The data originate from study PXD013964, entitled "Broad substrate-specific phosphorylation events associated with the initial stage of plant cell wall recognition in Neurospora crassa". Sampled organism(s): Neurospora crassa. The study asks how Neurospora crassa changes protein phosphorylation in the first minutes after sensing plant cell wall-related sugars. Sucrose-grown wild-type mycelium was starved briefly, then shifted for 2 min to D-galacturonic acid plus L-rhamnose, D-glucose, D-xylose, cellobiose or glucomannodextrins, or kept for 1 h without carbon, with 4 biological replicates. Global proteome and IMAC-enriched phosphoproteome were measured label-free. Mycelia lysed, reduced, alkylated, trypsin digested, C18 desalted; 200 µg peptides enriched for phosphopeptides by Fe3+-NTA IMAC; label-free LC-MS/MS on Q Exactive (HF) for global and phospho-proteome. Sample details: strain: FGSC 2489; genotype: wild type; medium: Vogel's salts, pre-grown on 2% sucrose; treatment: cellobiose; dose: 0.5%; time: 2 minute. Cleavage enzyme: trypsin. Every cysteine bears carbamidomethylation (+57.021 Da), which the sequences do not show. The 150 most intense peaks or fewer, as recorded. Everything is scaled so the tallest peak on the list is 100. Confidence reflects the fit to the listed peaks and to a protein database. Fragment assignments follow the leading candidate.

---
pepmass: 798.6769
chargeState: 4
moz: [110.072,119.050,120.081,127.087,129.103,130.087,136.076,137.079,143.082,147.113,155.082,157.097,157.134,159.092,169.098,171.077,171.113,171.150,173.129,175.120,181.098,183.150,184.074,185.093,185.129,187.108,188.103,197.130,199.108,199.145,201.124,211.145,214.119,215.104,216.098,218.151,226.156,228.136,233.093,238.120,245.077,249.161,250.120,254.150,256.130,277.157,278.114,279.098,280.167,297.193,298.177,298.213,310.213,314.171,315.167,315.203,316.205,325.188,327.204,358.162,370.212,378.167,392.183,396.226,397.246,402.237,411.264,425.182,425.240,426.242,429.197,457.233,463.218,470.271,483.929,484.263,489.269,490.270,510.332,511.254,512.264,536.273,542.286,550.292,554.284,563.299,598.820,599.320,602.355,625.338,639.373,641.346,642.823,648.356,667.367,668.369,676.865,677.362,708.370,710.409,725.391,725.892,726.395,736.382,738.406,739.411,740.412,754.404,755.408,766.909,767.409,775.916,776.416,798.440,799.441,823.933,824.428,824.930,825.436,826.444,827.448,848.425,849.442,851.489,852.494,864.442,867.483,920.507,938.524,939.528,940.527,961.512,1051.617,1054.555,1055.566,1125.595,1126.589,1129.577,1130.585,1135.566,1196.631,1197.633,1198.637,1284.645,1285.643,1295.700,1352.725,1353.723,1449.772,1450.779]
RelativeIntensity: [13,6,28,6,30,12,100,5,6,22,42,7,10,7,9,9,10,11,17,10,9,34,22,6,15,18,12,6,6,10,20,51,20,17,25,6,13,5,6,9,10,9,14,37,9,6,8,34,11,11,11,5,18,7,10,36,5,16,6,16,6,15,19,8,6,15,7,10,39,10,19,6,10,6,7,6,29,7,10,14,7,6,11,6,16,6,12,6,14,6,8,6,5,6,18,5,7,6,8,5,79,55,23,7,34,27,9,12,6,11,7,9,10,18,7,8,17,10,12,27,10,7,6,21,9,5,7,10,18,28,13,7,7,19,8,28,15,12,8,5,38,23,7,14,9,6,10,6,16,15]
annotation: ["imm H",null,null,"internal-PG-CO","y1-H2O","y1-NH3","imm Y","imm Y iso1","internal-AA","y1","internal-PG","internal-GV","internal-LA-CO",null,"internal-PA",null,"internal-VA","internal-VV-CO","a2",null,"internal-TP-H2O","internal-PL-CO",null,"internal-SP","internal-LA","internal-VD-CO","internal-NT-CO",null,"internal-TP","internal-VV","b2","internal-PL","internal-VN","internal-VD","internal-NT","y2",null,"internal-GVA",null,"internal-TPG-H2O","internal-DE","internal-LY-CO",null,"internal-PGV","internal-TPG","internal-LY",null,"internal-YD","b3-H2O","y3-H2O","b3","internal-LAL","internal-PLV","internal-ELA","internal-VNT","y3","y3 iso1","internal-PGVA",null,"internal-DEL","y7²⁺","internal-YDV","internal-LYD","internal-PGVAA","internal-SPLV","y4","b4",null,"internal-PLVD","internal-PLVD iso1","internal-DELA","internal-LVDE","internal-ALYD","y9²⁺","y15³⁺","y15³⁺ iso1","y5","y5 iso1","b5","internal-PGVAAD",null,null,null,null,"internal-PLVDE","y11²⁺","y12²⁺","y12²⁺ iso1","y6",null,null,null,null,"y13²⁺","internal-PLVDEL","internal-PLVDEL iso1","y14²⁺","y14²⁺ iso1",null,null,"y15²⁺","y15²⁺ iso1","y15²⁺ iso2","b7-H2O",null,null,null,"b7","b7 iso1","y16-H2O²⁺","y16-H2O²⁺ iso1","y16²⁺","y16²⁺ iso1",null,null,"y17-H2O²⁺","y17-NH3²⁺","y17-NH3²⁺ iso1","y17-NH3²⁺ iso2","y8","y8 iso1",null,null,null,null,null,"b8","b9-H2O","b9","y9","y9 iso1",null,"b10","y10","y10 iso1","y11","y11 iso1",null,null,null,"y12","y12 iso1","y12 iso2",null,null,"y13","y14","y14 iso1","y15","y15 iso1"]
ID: LSPLVDELALYDVVNTPGVAADLSHISSPAK
Certainty: 99%
PTMs: none | Formula: C143H231N35O47 | Precursor mass error: +0.7 ppm | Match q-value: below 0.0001 | Protein: Malate dehydrogenase (tca-16, U9WGI5) | Species: Neurospora crassa | Measured neutral mass: 3190.678 Da | Order not fixed by the main ion series: L1-S2, D6-E7, Y11-N15